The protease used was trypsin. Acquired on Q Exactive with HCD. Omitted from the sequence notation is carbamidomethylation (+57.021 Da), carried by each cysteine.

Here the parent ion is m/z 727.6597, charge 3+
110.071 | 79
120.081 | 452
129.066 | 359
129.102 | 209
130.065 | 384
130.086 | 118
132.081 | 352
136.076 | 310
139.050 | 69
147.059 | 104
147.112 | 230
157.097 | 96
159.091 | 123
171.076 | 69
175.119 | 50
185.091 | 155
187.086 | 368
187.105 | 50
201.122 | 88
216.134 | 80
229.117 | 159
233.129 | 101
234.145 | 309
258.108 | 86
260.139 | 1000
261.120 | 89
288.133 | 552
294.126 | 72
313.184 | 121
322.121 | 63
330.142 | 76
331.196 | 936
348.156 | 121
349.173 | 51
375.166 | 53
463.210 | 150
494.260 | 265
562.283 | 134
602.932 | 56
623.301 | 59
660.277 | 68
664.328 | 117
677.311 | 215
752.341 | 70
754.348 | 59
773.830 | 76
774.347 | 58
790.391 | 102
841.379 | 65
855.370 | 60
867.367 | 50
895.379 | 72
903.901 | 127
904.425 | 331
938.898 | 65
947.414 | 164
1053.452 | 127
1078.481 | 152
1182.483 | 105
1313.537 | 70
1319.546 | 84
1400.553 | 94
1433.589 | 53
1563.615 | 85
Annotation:
- y1, 147.112
- y2, 234.145
- y3, 331.196
- y4, 494.260
- y5, 623.301
- y6, 752.341
- y7, 867.367
- y8, 1053.452
- y9, 1182.483
- y10, 1319.546
- y10^2, 660.277
- y11, 1433.589
- y12^2, 773.830
- y13^2, 855.370
- y14^2, 903.901
- y14^3, 602.932
- y15^2, 947.414
- b2, 288.133
- b3, 375.166
- y1-H2O, 129.102
- y1-NH3, 130.086
- y2-H2O, 216.134
- y3-H2O, 313.184
- y3-H2O^2, 157.097
- y14-NH3^2, 895.379
- y15-NH3^2, 938.898
- a2, 260.139
- internal SP, 185.091
- internal PY-CO, 233.129
- internal PY, 261.120
- internal SPY-H2O, 330.142
- internal SPY, 348.156
- internal PYLNHE, 754.348
- imm. H, 110.071
- imm. Y, 136.076
- imm. W, 159.091
Candidate: TWSPYLNHEWDEEYPSK
Confidence in the match: 0.99
Other contenders: nothing close
Modified residues: none | Elemental formula: C101H133N23O32 | Calculated monoisotopic mass: 2179.9487 Da | Explained intensity: 59% | Bonds covered: 15 of 16 | Peptide ends: one end was not made by the enzyme